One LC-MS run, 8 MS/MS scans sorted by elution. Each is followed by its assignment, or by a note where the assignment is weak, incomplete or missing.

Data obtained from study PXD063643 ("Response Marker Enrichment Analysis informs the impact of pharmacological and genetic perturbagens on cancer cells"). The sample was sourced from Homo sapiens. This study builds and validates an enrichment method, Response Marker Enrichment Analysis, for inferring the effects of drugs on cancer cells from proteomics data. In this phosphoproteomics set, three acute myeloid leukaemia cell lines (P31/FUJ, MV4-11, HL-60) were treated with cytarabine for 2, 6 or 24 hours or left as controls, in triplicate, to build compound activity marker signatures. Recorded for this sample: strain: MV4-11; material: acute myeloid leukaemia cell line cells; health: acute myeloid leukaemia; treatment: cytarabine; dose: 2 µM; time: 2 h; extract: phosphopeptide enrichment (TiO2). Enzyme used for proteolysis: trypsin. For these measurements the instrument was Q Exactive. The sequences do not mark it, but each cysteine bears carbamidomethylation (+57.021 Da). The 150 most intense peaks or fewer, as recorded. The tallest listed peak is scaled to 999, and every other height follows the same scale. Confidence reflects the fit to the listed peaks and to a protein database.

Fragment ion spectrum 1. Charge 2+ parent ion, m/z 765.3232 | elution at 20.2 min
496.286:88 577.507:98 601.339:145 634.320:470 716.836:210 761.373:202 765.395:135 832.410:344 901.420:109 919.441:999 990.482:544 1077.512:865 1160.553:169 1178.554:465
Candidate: SS(ph)PTSASACGAQGLR, probability 75%; S(ph)SPTSASACGAQGLR, probability 20%
The doubt is over which residue is modified.
Assigned peaks, taking the likeliest candidate:
601.339  y6
761.373  y7
832.410  y8
919.441  y9
990.482  y10
1077.512  y11
1178.554  y12
1160.553  y12-H2O

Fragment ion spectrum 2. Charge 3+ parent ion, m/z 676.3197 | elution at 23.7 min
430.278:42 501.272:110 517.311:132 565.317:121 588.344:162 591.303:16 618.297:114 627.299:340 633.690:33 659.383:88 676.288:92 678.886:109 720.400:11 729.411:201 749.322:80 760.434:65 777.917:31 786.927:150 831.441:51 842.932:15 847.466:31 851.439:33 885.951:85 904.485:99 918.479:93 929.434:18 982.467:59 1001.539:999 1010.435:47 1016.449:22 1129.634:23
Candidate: ASS(ph)EDTLNKPGSTAASGVVR, probability 65%; AS(ph)SEDTLNKPGSTAASGVVR, probability 25%; ASSEDT(ph)LNKPGSTAASGVVR, probability 10%
The doubt is over which residue is modified.
Assigned peaks, taking the likeliest candidate:
430.278  y4
517.311  y5
588.344  y6
659.383  y7
760.434  y8
847.466  y9
904.485  y10
1001.539  y11
501.272  y11^2
1129.634  y12
565.317  y12^2
678.886  y14^2
729.411  y15^2
786.927  y16^2
851.439  y17^2
720.400  y15-H2O^2
777.917  y16-H2O^2
842.932  y17-NH3^2
885.951  y18-H3PO4^2

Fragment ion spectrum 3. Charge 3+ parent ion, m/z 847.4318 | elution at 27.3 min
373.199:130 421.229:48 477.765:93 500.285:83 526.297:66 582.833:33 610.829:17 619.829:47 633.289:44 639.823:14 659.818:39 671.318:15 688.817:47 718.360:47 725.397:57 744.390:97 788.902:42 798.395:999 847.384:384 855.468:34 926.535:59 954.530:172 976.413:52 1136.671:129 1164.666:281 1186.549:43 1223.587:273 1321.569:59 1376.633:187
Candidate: RPGHPAQPLPLPQTASS(ph)PQPQQK, probability 65%; RPGHPAQPLPLPQTAS(ph)SPQPQQK, probability 15%; RPGHPAQPLPLPQT(ph)ASSPQPQQK, probability 10%
The doubt is over which residue is modified.
Assigned peaks, taking the likeliest candidate:
500.285  y4
725.397  y6
1376.633  y12
688.817  y12^2
744.390  b7
421.229  b8^2
954.530  b9
477.765  b9^2
526.297  b10^2
1164.666  b11
582.833  b11^2
639.823  y12-H3PO4^2
926.535  a9
1136.671  a11

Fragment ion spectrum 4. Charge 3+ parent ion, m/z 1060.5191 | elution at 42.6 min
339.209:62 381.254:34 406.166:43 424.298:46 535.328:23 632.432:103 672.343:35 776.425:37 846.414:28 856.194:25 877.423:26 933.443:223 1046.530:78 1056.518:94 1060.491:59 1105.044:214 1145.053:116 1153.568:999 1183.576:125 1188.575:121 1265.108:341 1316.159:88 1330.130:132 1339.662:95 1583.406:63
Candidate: APGLITPGS(ph)PPPAQQNQYVHISSSPQNTGR, probability 70%; APGLIT(ph)PGSPPPAQQNQYVHISSSPQNTGR, probability 15%
The doubt is over which residue is modified.
Assigned peaks, taking the likeliest candidate:
672.343  y6
846.414  y8
933.443  y9
1046.530  y10
1183.576  y11
1056.518  y19^2
1105.044  y20^2
1153.568  y21^2
339.209  b4
1145.053  y21-NH3^2
1265.108  y24-H3PO4^2
535.328  b6-H2O
776.425  b9-H3PO4
381.254  internal-PGLI

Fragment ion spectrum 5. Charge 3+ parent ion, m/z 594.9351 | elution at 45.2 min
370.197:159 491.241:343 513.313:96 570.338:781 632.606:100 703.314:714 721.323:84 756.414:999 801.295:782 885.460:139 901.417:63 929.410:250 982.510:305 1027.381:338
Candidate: (pyro)-QRPGS(ph)PDPEWGLQPR, probability 90%
Assigned peaks:
513.313  y4
570.338  y5
756.414  y6
885.460  y7
982.510  y8
801.295  b7
1027.381  b9
370.197  y6-NH3^2
491.241  b5-H3PO4
703.314  b7-H3PO4
929.410  b9-H3PO4

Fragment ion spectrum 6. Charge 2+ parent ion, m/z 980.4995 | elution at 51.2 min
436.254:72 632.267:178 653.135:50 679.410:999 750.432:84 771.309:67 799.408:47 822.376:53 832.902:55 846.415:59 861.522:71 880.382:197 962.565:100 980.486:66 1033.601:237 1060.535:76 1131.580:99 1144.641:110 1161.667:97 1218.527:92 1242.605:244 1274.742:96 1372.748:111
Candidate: FQSPQIQATIS(ph)PPLQPK, probability 98%
Assigned peaks:
679.410  y6
846.415  y7
1060.535  y9
1131.580  y10
1372.748  y12
799.408  y14^2
861.522  y8-H3PO4
962.565  y9-H3PO4
1033.601  y10-H3PO4
1161.667  y11-H3PO4
1242.605  y11-NH3
1274.742  y12-H3PO4
750.432  y14-H3PO4^2
436.254  internal-PPLQ

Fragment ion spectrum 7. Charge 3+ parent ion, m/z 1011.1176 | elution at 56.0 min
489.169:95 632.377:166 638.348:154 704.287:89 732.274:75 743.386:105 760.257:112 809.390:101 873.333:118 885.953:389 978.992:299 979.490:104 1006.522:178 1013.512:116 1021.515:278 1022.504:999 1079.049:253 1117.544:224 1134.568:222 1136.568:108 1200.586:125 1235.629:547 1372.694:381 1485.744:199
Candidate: WDS(ph)YENLSADGEVLHTQGPVDGSLYAK, probability 50%; WDSY(ph)ENLSADGEVLHTQGPVDGSLYAK, probability 40%
The doubt is over which residue is modified.
Assigned peaks, taking the likeliest candidate:
638.348  y6
1006.522  y10
1134.568  y11
1235.629  y12
1372.694  y13
1485.744  y14
743.386  y14^2
885.953  y17^2
978.992  y19^2
1022.504  y20^2
1079.049  y21^2
1200.586  y23^2
1117.544  y11-NH3
1013.512  y20-H2O^2
979.490  y19^2 iso1

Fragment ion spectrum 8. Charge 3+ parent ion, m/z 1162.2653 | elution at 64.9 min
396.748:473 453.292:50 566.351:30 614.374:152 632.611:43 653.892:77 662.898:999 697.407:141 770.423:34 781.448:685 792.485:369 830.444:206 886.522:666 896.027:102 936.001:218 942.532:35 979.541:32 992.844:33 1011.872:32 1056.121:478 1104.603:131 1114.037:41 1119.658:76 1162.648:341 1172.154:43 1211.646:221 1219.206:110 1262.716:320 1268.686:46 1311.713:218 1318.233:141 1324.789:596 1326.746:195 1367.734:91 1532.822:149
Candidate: ILEGPQQSLSGS(ph)PLQPIPAS(ph)PPPQIPPGLRPR, probability 45%; ILEGPQQS(ph)LSGSPLQPIPAS(ph)PPPQIPPGLRPR, probability 25%; ILEGPQQSLS(ph)GSPLQPIPAS(ph)PPPQIPPGLRPR, probability 20%
The doubt is over which residue is modified.
Assigned peaks, taking the likeliest candidate:
792.485  y7
396.748  y7^2
453.292  y8^2
614.374  y11^2
1324.789  y12
662.898  y12^2
830.444  y15^2
1104.603  y20^2
697.407  y13-H3PO4^2
781.448  y15-H3PO4^2
886.522  y17-H3PO4^2